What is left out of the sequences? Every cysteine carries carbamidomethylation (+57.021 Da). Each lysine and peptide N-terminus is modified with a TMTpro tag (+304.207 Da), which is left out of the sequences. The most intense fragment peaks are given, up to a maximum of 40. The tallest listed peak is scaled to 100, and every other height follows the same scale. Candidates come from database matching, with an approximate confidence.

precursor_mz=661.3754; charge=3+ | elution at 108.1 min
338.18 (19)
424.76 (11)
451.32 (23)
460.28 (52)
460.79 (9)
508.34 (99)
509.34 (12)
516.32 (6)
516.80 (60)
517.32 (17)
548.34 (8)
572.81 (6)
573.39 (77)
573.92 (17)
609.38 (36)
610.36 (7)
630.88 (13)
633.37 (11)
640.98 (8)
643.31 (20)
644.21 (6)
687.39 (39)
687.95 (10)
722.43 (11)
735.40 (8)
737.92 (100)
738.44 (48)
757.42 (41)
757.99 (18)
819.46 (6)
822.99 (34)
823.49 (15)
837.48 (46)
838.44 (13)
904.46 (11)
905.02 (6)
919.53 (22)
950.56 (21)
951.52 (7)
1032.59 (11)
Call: DSLDLALIDLTGLYR
Posterior probability: 0.99
Alternatives: -
Modifications: only the fixed ones | Formula: C83[13C]7H149N19[15N]2O28 | Theoretical neutral mass: 1981.1056 Da | Explained intensity: 79% | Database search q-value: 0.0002 | From protein: DNA polymerase III delta prime subunit (KY5_4368, A0A291QCZ8) | Organism: Streptomyces formicae | Measured neutral mass: 1981.104 Da
Peak identities: 338.18 (y2+) | 424.76 (b5++) | 451.32 (y3+) | 460.28 (b6++) | 508.34 (y4+) | 509.34 (y4+ isotope) | 516.80 (b7++) | 573.39 (b8++) | 609.38 (y5+) | 610.36 (y5+ isotope) | 630.88 (b9++) | 687.39 (b10++) | 722.43 (y6+) | 735.40 (b4+) | 737.92 (b11++) | 757.42 (b12-H2O++) | 819.46 (y7-H2O+) | 822.99 (b13++) | 837.48 (y7+) | 838.44 (y7+ isotope) | 904.46 (b14++) | 919.53 (b6+) | 950.56 (y8+) | 951.52 (y8+ isotope) | 1032.59 (b7+)

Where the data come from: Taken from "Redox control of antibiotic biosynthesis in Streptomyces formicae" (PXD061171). Material from Streptomyces formicae was analysed. Experimental condition: material: whole-cell biomass; medium: SFM agar; time: 5 days growth. The protease here was trypsin. These are CID spectra acquired on Orbitrap Eclipse. Expect fragment mass errors of up to 0.5 m/z.